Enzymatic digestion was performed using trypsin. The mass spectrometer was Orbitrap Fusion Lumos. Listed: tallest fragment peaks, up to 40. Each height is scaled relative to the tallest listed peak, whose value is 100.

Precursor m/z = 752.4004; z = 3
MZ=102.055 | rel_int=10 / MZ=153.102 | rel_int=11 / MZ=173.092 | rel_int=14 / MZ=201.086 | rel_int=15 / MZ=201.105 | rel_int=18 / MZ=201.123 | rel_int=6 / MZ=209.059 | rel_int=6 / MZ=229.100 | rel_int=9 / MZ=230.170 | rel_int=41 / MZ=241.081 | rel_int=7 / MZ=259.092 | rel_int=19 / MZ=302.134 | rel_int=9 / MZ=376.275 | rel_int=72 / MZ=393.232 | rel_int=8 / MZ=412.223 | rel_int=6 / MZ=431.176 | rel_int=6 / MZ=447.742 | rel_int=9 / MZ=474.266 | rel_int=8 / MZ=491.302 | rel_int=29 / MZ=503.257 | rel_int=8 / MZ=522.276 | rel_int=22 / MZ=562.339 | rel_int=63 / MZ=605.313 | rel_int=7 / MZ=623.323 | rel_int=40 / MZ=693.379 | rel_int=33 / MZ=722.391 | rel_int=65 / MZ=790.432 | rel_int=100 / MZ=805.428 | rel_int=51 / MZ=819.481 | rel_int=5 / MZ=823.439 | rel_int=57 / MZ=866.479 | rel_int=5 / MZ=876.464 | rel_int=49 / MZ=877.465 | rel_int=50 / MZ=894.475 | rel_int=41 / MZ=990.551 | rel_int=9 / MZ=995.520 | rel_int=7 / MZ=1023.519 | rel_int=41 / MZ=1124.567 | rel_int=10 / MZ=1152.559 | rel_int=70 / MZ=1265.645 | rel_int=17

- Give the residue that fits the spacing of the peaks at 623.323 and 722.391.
  The observed gap, 99.068, agrees with the residue mass of valine (V), 99.068.

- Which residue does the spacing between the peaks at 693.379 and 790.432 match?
  Here the gap is 97.053, a match for proline (P) with its residue mass of 97.053.

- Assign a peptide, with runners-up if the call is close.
  [+229.1629]-YETVTAQ[+0.9840]ELLSPMADK[+229.1629]
Posterior probability: 0.99

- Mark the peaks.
    376.275 y1
  491.302 y2
  562.339 y3
  693.379 y4
  790.432 y5
  877.465 y6
  990.551 y7
  393.232 b1
  522.276 b2
  623.323 b3
  722.391 b4
  823.439 b5
  894.475 b6
  1023.519 b7
  1152.559 b8
  1265.645 b9
  605.313 b3-H2O
  805.428 b5-H2O
  876.464 b6-H2O
  866.479 a6
  995.520 a7
  1124.567 a8
  173.092 int TA
  201.086 int AQ[+0.9840]
  201.105 int PM-CO
  201.123 int TV
  229.100 int PM
  241.081 int Q[+0.9840]E-H2O
  259.092 int Q[+0.9840]E
  302.134 int TAQ[+0.9840]
  431.176 int TAQ[+0.9840]E
  102.055 imm(E)
  230.170 cleaved tag